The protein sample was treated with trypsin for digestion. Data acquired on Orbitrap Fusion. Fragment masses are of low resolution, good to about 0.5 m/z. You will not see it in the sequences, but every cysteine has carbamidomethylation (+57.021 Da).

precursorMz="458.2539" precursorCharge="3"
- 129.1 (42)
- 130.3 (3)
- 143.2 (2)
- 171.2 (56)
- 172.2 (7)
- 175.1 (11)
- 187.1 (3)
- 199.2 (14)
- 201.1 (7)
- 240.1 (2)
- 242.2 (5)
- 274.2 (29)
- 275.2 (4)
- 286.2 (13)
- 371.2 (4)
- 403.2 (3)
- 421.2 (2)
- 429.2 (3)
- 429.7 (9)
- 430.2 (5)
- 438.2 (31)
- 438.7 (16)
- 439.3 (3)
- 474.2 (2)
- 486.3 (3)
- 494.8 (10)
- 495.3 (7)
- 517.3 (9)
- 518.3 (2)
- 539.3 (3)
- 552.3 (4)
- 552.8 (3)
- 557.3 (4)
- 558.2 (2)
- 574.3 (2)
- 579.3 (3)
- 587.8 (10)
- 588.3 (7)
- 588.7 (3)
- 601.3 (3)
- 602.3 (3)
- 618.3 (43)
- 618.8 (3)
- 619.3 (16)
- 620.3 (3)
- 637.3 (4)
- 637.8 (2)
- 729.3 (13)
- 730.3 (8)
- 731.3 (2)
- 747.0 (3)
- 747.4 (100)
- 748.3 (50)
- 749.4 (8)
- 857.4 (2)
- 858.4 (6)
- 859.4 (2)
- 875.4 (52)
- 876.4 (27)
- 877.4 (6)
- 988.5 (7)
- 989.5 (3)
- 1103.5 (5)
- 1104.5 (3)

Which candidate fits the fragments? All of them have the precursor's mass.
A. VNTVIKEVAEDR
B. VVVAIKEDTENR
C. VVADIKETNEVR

C, peptide VVADIKETNEVR.

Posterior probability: 0.99
Peaks accounted for: 171.2 a2, 175.1 y1, 199.2 b2, 242.2 a3, 274.2 y2, 403.2 y3, 429.7 y7-NH3(2+) or y7-H2O(2+), 438.2 y7(2+), 494.8 y8(2+), 517.3 y4, 518.3 y4 iso1, 552.3 y9(2+), 587.8 y10(2+), 601.3 y5-NH3, 618.3 y5, 637.3 y11(2+), 729.3 y6-H2O, 747.4 y6, 748.3 y6 iso1, 857.4 y7-H2O, 875.4 y7, 876.4 y7 iso1, 988.5 y8, 989.5 y8 iso1, 1103.5 y9, 1104.5 y9 iso1